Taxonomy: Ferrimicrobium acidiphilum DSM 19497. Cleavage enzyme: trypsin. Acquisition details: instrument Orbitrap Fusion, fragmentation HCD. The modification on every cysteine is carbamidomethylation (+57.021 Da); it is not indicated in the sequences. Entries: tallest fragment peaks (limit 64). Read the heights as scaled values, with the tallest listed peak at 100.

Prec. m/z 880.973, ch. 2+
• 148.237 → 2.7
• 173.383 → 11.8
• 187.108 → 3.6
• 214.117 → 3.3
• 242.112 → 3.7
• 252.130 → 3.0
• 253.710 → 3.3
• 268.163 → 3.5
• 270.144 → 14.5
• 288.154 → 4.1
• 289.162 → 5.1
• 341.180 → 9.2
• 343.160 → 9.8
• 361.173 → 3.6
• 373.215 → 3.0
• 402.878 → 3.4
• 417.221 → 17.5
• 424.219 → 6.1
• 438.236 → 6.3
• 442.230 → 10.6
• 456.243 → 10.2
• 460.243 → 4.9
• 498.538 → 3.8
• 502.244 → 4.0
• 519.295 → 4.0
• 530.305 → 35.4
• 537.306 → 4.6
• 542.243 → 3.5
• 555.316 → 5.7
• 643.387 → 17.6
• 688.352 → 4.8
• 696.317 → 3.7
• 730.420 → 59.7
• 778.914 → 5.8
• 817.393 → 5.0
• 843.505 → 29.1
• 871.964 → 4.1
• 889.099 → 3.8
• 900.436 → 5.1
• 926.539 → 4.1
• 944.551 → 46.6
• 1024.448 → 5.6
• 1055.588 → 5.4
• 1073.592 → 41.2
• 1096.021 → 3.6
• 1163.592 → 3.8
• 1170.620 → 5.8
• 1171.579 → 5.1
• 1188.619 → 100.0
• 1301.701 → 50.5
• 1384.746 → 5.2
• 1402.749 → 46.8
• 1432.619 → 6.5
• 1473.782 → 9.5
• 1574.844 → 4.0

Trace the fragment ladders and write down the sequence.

The precursor at m/z 880.973, charge 2+, has a neutral mass of 1759.931 Da.

The y ladder begins at 19.018 (water plus a proton) and is read from the C-terminus:
y2 289.162: +270.144 = a gap that could be N + R
y3 417.221: +128.059 = Q
y4 530.305: +113.084 = L/I
y5 643.387: +113.082 = L/I
y6 730.420: +87.033 = S
y7 843.505: +113.085 = L/I
y8 944.551: +101.046 = T
y9 1073.592: +129.041 = E
y10 1188.619: +115.027 = tentatively D
y11 1301.701: +113.082 = L/I
y12 1402.749: +101.048 = T
y13 1473.782: +71.033 = A
y14 1574.844: +101.062 = T
Last y -> MH+ (whole peptide): 186.09 = a gap that could be W, or S + V

With a proton (1.007) as the starting point, the b ladder from the N-terminus reads:
b2 187.108: +186.101 = a gap that could be S + V
b3 288.154: +101.046 = T
b5 460.243: +172.089 = a gap that could be A + T
b7 688.352: +228.109 = a gap that could be D + L/I, or E + V, or M + P
b8 817.393: +129.041 = E

What the steps support is [gap 186.101]TATL[gap 115.027]ETLSLLQ[gap 270.144]; they leave the rest open. Any L could be I.

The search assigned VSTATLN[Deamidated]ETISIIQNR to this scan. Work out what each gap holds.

VS accounts for the 186.101 gap (calc. 186.100).
N[Deamidated] accounts for the 115.027 gap (calc. 115.027).
NR accounts for the 270.144 gap (calc. 270.144).
The peptide's calculated mass is 1759.932 Da.

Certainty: 99%
What each peak is: 289.162: y_2; 417.221: y_3; 530.305: y_4; 643.387: y_5; 730.420: y_6; 843.505: y_7; 944.551: y_8; 1073.592: y_9; 537.306: y_9++; 1188.619: y_10; 1301.701: y_11; 1402.749: y_12; 1473.782: y_13; 1574.844: y_14; 187.108: b_2; 288.154: b_3; 460.243: b_5; 688.352: b_7; 817.393: b_8; 926.539: y_8-H2O; 1055.588: y_9-H2O; 1170.620: y_10-H2O; 1384.746: y_12-H2O; 778.914: y_14-H2O++; 270.144: b_3-H2O; 341.180: b_4-H2O; 442.230: b_5-H2O; 555.316: b_6-H2O; 900.436: b_9-H2O; 871.964: p-H2O++; 361.173: int. STAT